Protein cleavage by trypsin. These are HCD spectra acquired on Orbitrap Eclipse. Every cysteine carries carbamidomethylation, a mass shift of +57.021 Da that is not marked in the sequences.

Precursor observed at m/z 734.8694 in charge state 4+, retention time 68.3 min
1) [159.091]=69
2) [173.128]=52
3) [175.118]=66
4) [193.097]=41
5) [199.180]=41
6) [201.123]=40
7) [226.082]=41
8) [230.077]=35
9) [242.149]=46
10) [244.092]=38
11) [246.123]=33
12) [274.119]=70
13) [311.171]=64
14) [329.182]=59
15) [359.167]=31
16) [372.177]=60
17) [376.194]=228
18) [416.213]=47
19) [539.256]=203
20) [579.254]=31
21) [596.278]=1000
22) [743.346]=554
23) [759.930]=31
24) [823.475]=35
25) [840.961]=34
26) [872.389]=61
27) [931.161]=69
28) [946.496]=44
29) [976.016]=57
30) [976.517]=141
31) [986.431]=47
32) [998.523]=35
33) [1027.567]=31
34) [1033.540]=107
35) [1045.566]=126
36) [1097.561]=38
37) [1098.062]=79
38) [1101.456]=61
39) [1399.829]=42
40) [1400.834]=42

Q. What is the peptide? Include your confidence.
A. AGISLNDKFVKLISWYDNEFGYSNR 99%

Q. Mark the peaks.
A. 159.09 W immonium, 173.13 internal IS-CO, 175.12 y1, 201.12 internal IS, 226.08 internal NE-H2O, 230.08 internal ND, 242.15 b3, 244.09 internal NE, 246.12 internal SW-CO, 274.12 internal SW, 311.17 b4-H2O, 329.18 b4, 359.17 y3-NH3, 372.18 y6(2+), 376.19 y3, 539.26 y4, 579.25 y5-NH3, 596.28 y5, 743.35 y6, 872.39 y7, 946.50 b9, 976.02 b17(2+), 986.43 y8, 1045.57 b10, 1097.56 b19(2+), 1098.06 b19(2+)+i, 1101.46 y9, 1399.83 b13, 1400.83 b13+i

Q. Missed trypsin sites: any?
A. After K8 and K11; 2 in total.